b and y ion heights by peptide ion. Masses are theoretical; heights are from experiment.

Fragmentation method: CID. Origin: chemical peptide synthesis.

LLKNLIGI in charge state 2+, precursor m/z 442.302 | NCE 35
132.102, 10% <y1>;
189.123, 32% <y2>;
227.175, 40% <b2>;
235.160, 1% <b4 2+>;
302.207, 8% <y3>;
329.218, 4% <y6 2+>;
348.244, 3% <b6 2+>;
355.270, 7% <b3>;
376.755, 38% <b7 2+>;
385.760, 41% <y7 2+>;
415.292, 7% <y4>;
469.313, 3% <b4>;
529.334, 7% <y5>;
582.397, 12% <b5>;
657.429, 100% <y6>;
695.481, 79% <b6>;
752.503, 26% <b7>;
770.513, 12% <y7>

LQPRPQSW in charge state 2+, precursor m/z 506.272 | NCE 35
205.097, 24% <y1>;
242.150, 27% <b2>;
292.129, 30% <y2>;
360.711, 3% <b6 2+>;
385.701, 48% <y6 2+>;
404.227, 9% <b7 2+>;
449.730, 6% <y7 2+>;
495.304, 18% <b4>;
517.241, 33% <y4>;
673.342, 15% <y5>;
720.415, 6% <b6>;
770.394, 100% <y6>;
807.447, 9% <b7>

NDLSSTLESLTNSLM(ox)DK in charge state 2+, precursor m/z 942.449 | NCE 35
343.161, 11% <b3>;
409.175, 17% <y3>;
430.193, 10% <b4>;
469.237, 1% <y8 2+>;
512.753, 2% <y9 2+>;
517.225, 2% <b5>;
522.259, 11% <y4>;
577.274, 2% <y10 2+>;
609.291, 35% <y5>;
618.273, 4% <b6>;
684.340, 2% <y12 2+>;
723.334, 44% <y6>;
727.856, 2% <y13 2+>;
731.357, 12% <b7>;
771.372, 5% <y14 2+>;
824.382, 100% <y7>;
827.914, 18% <y15 2+>;
860.400, 25% <b8>;
885.427, 7% <y16 2+>;
947.432, 2% <b9>;
1024.498, 97% <y9>;
1060.516, 12% <b10>;
1153.541, 80% <y10>;
1161.563, 17% <b11>;
1266.625, 33% <y11>;
1275.606, 7% <b12>;
1362.638, 9% <b13>;
1367.672, 16% <y12>;
1454.704, 20% <y13>;
1475.722, 5% <b14>;
1541.736, 20% <y14>;
1622.758, 8% <b15>;
1737.785, 5% <b16>

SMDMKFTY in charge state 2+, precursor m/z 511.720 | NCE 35
182.081, 24% <y1>;
219.080, 23% <b2>;
283.129, 6% <y2>;
297.125, 27% <b5 2+>;
334.107, 12% <b3>;
421.183, 6% <b7 2+>;
430.197, 4% <y3>;
465.147, 6% <b4>;
468.204, 4% <y7 2+>;
558.292, 9% <y4>;
593.242, 3% <b5>;
689.333, 14% <y5>;
740.311, 5% <b6>;
804.360, 100% <y6>;
841.358, 39% <b7>

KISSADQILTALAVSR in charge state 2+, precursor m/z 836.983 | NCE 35
242.186, 1% <b2>;
262.151, 7% <y2>;
329.218, 2% <b3>;
361.219, 13% <y3>;
416.250, 14% <b4>;
422.232, 6% <b8 2+>;
432.257, 27% <y4>;
472.300, 2% <y9 2+>;
487.287, 7% <b5>;
529.298, 4% <b10 2+>;
536.330, 1% <y10 2+>;
545.341, 27% <y5>;
564.817, 4% <b11 2+>;
593.843, 2% <y11 2+>;
602.314, 59% <b6>;
616.378, 29% <y6>;
621.359, 2% <b12 2+>;
656.877, 4% <b13 2+>;
672.878, 5% <y13 2+>;
706.411, 6% <b14 2+>;
716.394, 5% <y14 2+>;
717.425, 69% <y7>;
730.373, 14% <b7>;
749.927, 2% <b15 2+>;
772.936, 20% <y15 2+>;
830.509, 88% <y8>;
843.457, 7% <b8>;
943.594, 52% <y9>;
956.541, 27% <b9>;
1057.589, 17% <b10>;
1071.652, 100% <y10>;
1128.626, 11% <b11>;
1186.679, 57% <y11>;
1241.710, 20% <b12>;
1257.716, 23% <y12>;
1312.747, 10% <b13>;
1344.748, 25% <y13>;
1411.816, 17% <b14>;
1431.780, 86% <y14>;
1498.848, 4% <b15>;
1544.864, 16% <y15>

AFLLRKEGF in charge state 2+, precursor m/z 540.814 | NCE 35
166.086, 4% <y1>;
219.113, 24% <b2>;
223.108, 5% <y2>;
332.197, 13% <b3>;
352.150, 2% <y3>;
365.242, 2% <b6 2+>;
375.219, 7% <y6 2+>;
429.763, 58% <b7 2+>;
431.761, 100% <y7 2+>;
445.281, 4% <b4>;
458.274, 22% <b8 2+>;
480.245, 13% <y4>;
505.295, 51% <y8 2+>;
601.382, 15% <b5>;
636.346, 26% <y5>;
729.477, 32% <b6>;
749.430, 54% <y6>;
858.520, 11% <b7>;
862.515, 54% <y7>;
915.541, 3% <b8>;
1009.583, 2% <y8>

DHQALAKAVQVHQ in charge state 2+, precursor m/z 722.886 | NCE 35
253.093, 10% <b2>;
284.135, 11% <y2>;
381.152, 8% <b3>;
383.204, 4% <y3>;
452.189, 11% <b4>;
467.759, 1% <b9 2+>;
497.296, 1% <y9 2+>;
511.262, 9% <y4>;
531.788, 2% <b10 2+>;
532.814, 2% <y10 2+>;
565.273, 17% <b5>;
581.322, 2% <b11 2+>;
596.844, 11% <y11 2+>;
610.331, 10% <y5>;
636.310, 40% <b6>;
649.852, 73% <b12 2+>;
665.373, 100% <y12 2+>;
681.368, 19% <y6>;
764.405, 6% <b7>;
809.463, 17% <y7>;
835.442, 5% <b8>;
880.500, 22% <y8>;
934.510, 14% <b9>;
993.584, 12% <y9>;
1062.569, 7% <b10>;
1064.621, 14% <y10>;
1161.637, 24% <b11>;
1192.680, 5% <y11>;
1298.696, 7% <b12>

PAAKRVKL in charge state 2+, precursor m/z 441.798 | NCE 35
169.097, 10% <b2>;
240.134, 5% <b3>;
260.197, 2% <y2>;
357.753, 7% <y6 2+>;
359.265, 2% <y3>;
368.229, 6% <b4>;
376.250, 100% <b7 2+>;
393.271, 22% <y7 2+>;
515.366, 6% <y4>;
524.330, 3% <b5>;
623.399, 5% <b6>;
643.461, 7% <y5>;
714.498, 25% <y6>;
751.494, 1% <b7>;
785.536, 9% <y7>